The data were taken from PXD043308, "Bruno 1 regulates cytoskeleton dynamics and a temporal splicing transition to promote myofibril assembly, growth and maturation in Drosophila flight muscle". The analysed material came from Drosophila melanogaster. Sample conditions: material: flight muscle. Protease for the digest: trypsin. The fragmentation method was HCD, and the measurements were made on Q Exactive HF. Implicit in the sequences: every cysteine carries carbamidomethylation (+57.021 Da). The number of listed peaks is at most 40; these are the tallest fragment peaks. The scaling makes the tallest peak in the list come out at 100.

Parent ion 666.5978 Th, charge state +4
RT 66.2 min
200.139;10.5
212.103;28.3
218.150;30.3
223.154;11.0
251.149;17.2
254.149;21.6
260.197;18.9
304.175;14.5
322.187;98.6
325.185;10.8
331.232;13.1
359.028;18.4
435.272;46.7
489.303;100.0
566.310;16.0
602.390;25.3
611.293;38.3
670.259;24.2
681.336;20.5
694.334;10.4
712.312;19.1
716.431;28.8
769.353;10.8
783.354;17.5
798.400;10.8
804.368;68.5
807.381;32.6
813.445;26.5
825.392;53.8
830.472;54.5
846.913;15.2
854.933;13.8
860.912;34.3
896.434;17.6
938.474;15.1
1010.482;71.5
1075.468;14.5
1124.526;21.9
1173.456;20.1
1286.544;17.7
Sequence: ALHIMDSGIGMTHQDLINNLGTIAK
Confidence: high, 99%
Mods: none
Molecular formula: C114H191N33O36S2
Monoisotopic mass: 2662.3571 Da
Backbone bonds with an ion: 14 of 24
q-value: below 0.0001
Observed mass: 2662.362 Da
Order taken from the database: A1-H3, S7-G8, G10-D15, G21-T22, A24-K25
Peaks accounted for: 200.139 (y(2)-H2O) | 218.150 (y(2)) | 223.154 (internal LH-CO) | 251.149 (internal LH) | 304.175 (b(3)-H2O) | 322.187 (b(3)) | 331.232 (y(3)) | 435.272 (b(4)) | 489.303 (y(5)) | 566.310 (b(5)) | 602.390 (y(6)) | 681.336 (b(6)) | 716.431 (y(7)) | 804.368 (b(15)(2+)) | 807.381 (b(8)-H2O) | 813.445 (y(8)-NH3) | 825.392 (b(8)) | 830.472 (y(8)) | 854.933 (y(16)-NH3(2+)) | 860.912 (b(16)(2+)) | 938.474 (b(9))